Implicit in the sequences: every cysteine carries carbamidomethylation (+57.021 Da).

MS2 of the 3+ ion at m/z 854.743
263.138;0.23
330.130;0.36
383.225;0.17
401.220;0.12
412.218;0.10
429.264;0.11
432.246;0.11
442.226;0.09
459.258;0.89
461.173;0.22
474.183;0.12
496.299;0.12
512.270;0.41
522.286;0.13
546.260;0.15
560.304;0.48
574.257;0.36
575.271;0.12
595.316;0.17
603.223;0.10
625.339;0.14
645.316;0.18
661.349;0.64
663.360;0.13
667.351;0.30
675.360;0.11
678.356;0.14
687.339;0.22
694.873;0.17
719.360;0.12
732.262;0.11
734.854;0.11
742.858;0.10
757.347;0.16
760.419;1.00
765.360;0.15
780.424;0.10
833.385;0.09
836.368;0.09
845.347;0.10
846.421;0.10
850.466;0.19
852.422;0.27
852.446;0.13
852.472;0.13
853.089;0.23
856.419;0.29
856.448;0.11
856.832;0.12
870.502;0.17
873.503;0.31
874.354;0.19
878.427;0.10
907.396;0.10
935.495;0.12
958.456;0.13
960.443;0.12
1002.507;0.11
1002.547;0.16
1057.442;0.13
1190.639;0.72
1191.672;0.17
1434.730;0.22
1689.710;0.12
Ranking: {"DVDMLLDGVQEDTEEIVTTPTNK": 0.99}
Molecular formula: C107H176N26O44S | Calculated mass: 2561.2054 Da | Share of listed intensity explained: 42% | Cleavages seen: 12 of 22 | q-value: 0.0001 | Neutral mass: 2561.207 Da | Order taken from the database: D1-D3, D7-G8, Q10-E14, P20-K23
Peak annotations:
y7	760.42
y4	459.26
y6	661.35
y5	560.30
b3	330.13
b5	574.26
y8	873.50
y15(2+)	852.42
b4	461.17
b6	687.34
y9	1002.55
a5	546.26
b9	958.46
int. QEDT	474.18
b15	1689.71
y4-NH3	442.23

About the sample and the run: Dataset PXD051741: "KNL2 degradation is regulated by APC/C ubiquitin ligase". Sample species: Arabidopsis thaliana. Experimental condition: extract: IgG bead affinity purification, in-gel tryptic digest. Enzymatic digestion was performed using trypsin. Data were collected on maXis.